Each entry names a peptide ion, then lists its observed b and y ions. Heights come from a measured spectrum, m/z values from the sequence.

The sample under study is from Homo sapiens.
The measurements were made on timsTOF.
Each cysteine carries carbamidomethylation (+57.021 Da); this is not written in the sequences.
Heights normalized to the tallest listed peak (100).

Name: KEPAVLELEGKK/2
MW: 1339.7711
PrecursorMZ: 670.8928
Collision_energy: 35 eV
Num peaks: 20
258.145 25 b2
275.208 18 y2
332.229 18 y3
355.198 13 b3
426.235 15 b4
461.272 10 y4
525.303 21 b5
574.356 36 y5
638.387 24 b6
703.398 17 y6
767.430 16 b7
816.483 48 y7
880.514 7 b8
915.551 9 y8
986.588 9 y9
1009.556 15 b9
1066.578 14 b10
1083.641 100 y10
1194.673 5 b11
1212.683 12 y11

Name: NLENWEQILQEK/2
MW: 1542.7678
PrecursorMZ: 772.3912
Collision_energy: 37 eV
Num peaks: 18
228.134 100 b2
276.155 33 y2
357.177 42 b3
404.214 52 y3
471.220 27 b4
517.298 52 y4
630.382 48 y5
657.299 26 b5
758.441 23 y6
786.342 17 b6
887.483 30 y7
914.400 19 b7
1027.484 20 b8
1073.563 19 y8
1140.568 22 b9
1187.605 35 y9
1316.648 22 y10
1397.670 20 b11

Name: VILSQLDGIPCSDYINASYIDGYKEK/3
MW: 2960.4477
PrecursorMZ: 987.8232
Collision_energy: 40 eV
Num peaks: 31
326.244 25 b3
413.276 21 b4
541.334 100 b5
587.293 70 y10^2
624.335 38 y5
644.314 43 y11^2
654.419 49 b6
700.856 25 y12^2
739.362 27 y6
769.445 38 b7
826.467 50 b8
839.902 37 y14^2
852.446 30 y7
883.418 56 y15^2
939.551 42 b9
1011.959 70 y17^2
1015.509 28 y8
1036.604 36 b10
1068.501 58 y18^2
1097.012 41 y19^2
1102.542 14 y9
1154.526 51 y20^2
1173.579 19 y10
1196.634 62 b11
1211.068 37 y21^2
1275.097 34 y22^2
1283.666 26 b12
1318.613 42 y23^2
1375.155 20 y24^2
1398.693 41 b13
1431.697 25 y25^2

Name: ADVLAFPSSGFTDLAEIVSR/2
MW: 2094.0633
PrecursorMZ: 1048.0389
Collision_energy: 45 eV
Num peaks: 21
262.151 43 y2
286.140 27 b3
361.219 67 y3
399.224 53 b4
470.261 84 b5
474.303 42 y4
603.346 28 y5
617.329 100 b6
674.383 62 y6
801.414 20 b8
888.446 34 b9
945.468 44 b10
1003.542 34 y9
1092.536 22 b11
1193.584 41 b12
1207.632 21 y11
1294.664 43 y12
1308.611 13 b13
1381.696 31 y13
1478.749 33 y14
1625.817 38 y15

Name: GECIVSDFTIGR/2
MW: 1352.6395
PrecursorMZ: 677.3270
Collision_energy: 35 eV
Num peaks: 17
187.071 15 b2
232.140 7 y2
345.224 20 y3
347.102 28 b3
446.272 16 y4
460.186 9 b4
559.254 17 b5
593.341 14 y5
646.286 8 b6
708.367 9 y6
761.313 12 b7
795.400 100 y7
894.468 37 y8
908.382 6 b8
1007.552 18 y9
1122.514 9 b10
1167.583 7 y10

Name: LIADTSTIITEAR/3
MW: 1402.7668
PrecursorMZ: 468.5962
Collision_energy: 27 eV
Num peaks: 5
227.175 35 b2
589.307 100 y11^2
589.330 30 y5
645.849 18 y12^2
702.414 57 y6

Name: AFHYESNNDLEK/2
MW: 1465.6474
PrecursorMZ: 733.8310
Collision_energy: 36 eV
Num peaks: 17
219.113 32 b2
276.155 30 y2
356.172 41 b3
389.239 43 y3
519.235 79 b4
618.309 29 y5
648.278 100 b5
732.352 20 y6
735.310 42 b6
819.384 39 y7
948.427 41 y8
963.396 36 b8
1078.422 26 b9
1111.490 41 y9
1191.506 25 b10
1248.549 32 y10
1320.549 20 b11

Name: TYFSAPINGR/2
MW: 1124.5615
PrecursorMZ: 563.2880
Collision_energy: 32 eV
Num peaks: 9
232.140 30 y2
265.118 34 b2
556.320 28 y5
570.256 38 b5
627.357 43 y6
714.389 100 y7
780.393 17 b7
861.458 33 y8
951.457 33 b9

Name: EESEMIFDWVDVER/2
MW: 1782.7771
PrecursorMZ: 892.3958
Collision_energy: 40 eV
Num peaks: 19
304.162 34 y2
346.124 42 b3
403.230 19 y3
475.167 59 b4
518.257 35 y4
606.208 49 b5
617.325 53 y5
719.292 53 b6
803.405 23 y6
918.432 100 y7
981.387 35 b8
1065.500 22 y8
1167.466 34 b9
1178.584 35 y9
1266.535 33 b10
1309.625 24 y10
1381.562 27 b11
1438.667 18 y11
1654.742 18 y13

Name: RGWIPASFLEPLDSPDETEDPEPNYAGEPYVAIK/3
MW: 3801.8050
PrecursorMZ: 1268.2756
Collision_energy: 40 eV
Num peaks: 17
661.343 100 y12^2
690.419 40 y6
774.391 49 y14^2
831.904 38 y15^2
947.520 46 y9
1006.492 65 b18^2
1028.568 26 b9
1157.610 37 b10
1161.026 40 y21^2
1224.626 18 y11
1241.574 51 b22^2
1321.679 21 y12
1323.608 54 y24^2
1388.130 37 y25^2
1464.172 66 b26^2
1547.774 29 y14
1557.204 15 b28^2

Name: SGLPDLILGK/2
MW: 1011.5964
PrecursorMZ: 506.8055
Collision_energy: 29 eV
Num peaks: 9
317.218 17 y3
430.302 13 y4
543.386 30 y5
583.309 14 b6
658.413 20 y6
696.393 9 b7
755.466 100 y7
868.550 14 y8
925.572 21 y9

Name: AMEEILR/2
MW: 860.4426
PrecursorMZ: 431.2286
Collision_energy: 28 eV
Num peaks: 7
288.203 56 y2
332.127 40 b3
401.287 58 y3
530.330 74 y4
659.372 100 y5
687.338 22 b6
790.413 49 y6